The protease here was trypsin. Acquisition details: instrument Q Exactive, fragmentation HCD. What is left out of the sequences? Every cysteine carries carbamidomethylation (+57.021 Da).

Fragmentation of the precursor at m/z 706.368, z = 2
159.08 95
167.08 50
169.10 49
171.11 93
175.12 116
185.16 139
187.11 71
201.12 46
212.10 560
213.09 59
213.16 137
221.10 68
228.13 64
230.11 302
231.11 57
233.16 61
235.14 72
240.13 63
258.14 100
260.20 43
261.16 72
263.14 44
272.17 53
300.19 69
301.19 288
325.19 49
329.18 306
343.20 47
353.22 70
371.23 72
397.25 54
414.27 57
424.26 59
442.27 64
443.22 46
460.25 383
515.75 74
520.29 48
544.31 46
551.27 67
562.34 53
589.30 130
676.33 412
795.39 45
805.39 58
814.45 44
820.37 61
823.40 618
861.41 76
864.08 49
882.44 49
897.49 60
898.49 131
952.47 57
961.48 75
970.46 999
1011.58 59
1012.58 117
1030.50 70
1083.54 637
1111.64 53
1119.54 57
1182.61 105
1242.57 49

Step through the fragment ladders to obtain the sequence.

Precursor at m/z 706.368 and 2+, hence neutral mass 1410.721 Da.

With water plus a proton (19.018) as the starting point, the y ladder from the C-terminus reads:
y1 175.12: +156.10 = R
y? 460.25: +285.13 = a gap that may be E + R, or V + W (this step gives no order)
y? 589.30: +129.05 = E
y? 676.33: +87.03 = S
y? 823.40: +147.07 = F
y? 970.46: +147.06 = F
y? 1083.54: +113.08 = L/I
y? 1182.61: +99.07 = V
Step from the final y ion to the whole peptide (MH+): 229.12 = a gap that may be Q + T (this step gives no order)

Reading the b ions from the N-terminus, with a proton (1.007) as the start:
b2 159.08: +158.07 = a gap that may be A + S, or G + T (this step gives no order)
b3 230.11: +71.03 = A
b4 329.18: +99.07 = V
b5 442.27: +113.09 = L/I
b? 952.47: +510.20 = unidentified residues

What the steps support is [158.07 Da]AVLFFSE[285.13 Da]R; they leave the rest open. L stands for leucine or isoleucine, which have the same mass.

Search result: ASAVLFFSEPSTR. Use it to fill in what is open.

158.07 Da is AS, whose residues add up to 158.069.
285.13 Da is PST, whose residues add up to 285.132.
Total: 1410.714 Da calculated, 1410.721 Da from the precursor.

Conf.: 90%
Interpreted peaks: 159.08: b2, 171.11: internal AV, 175.12: y1, 185.16: internal VL-CO, 212.10: b3-H2O, 213.16: internal VL, 230.11: b3, 233.16: internal LF-CO, 240.13: internal SAV-H2O, 258.14: internal SAV, 261.16: internal LF, 301.19: a4, 329.18: b4, 371.23: internal SAVL, 424.26: b5-H2O, 442.27: b5, 443.22: y4-NH3, 460.25: y4, 589.30: y5, 676.33: y6, 805.39: y7-H2O, 823.40: y7, 952.47: b9, 970.46: y8, 1083.54: y9, 1182.61: y10